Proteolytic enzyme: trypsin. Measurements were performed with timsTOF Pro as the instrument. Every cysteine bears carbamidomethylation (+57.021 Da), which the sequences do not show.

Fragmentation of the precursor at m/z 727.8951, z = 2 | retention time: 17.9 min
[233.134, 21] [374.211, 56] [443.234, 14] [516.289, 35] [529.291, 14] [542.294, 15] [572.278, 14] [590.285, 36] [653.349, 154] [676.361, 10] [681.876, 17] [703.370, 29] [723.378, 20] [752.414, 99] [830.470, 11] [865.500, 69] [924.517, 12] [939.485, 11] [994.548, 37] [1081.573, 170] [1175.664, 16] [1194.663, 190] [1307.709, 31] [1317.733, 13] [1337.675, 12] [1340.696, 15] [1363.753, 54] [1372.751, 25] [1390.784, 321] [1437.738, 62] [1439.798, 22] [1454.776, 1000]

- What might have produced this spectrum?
  1. M(ox)IISELVHNNLR	near certain, 99%

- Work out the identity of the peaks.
  233.13 a2, 374.21 b3, 443.23 b4-H2O, 516.29 y4, 572.28 b5-H2O, 590.29 b5, 653.35 y5, 703.37 b6, 752.41 y6, 865.50 y7, 994.55 y8, 1081.57 y9, 1194.66 y10, 1454.78 p